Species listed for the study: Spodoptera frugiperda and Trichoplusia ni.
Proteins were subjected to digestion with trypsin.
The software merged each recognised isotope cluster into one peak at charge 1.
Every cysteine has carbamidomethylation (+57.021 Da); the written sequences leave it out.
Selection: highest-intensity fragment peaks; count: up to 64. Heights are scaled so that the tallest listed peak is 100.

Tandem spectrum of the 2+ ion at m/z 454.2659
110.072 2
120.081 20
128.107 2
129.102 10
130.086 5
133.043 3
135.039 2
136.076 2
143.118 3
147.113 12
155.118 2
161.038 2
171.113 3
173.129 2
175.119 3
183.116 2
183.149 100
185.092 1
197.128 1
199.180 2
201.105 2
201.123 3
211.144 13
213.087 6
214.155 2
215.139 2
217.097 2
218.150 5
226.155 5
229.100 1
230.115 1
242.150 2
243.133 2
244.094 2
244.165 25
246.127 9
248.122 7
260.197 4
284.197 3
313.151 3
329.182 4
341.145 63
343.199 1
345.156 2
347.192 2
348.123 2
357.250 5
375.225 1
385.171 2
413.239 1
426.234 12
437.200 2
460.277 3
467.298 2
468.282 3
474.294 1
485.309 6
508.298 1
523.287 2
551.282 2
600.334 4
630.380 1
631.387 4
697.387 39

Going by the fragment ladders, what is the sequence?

Since the precursor at m/z 454.2659 has charge 2+, its neutral mass is 906.517 Da.

Take water plus a proton (19.018) as the start and read the y series from the C-terminus:
y1 147.113: +128.095 = K
y2 244.165: +97.052 = P
y3 357.250: +113.085 = L/I
y4 485.309: +128.059 = Q
y5 600.334: +115.025 = D
y6 697.387: +97.053 = P
MH+ - last y ion: 210.14 = a gap that may be L/I + P (this step gives no order)

With a proton (1.007) as the starting point, the b ladder from the N-terminus reads:
b2 211.144: +210.137 = a gap that may be L/I + P (this step gives no order)
b? 551.282: +340.138 = a stretch of undetermined residues
Gap between the last b ion and the whole peptide (MH+, less water): 338.23 = a stretch of undetermined residues

Together the steps give <gap 210.137>PDQLPK, with each open stretch written as its mass. Each L may be isoleucine.

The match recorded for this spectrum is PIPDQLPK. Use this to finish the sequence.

PI weighs 210.137, for the gap of 210.137.
Calculated mass 906.517 Da; observed 906.517 Da.

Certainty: high
Fragment ions:
y1: 147.113
y2: 244.165
y3: 357.250
y4: 485.309
y5: 600.334
y6: 697.387
b2: 211.144
b5: 551.282
y1-H2O: 129.102
y1-NH3: 130.086
y2-H2O: 226.155
y4-H2O: 467.298
y4-NH3: 468.282
a2: 183.149
a5: 523.287
internal-PD-CO: 185.092
internal-PD: 213.087
internal-QL-CO: 214.155
internal-QL: 242.150
internal-DQ: 244.094
internal-PDQ: 341.145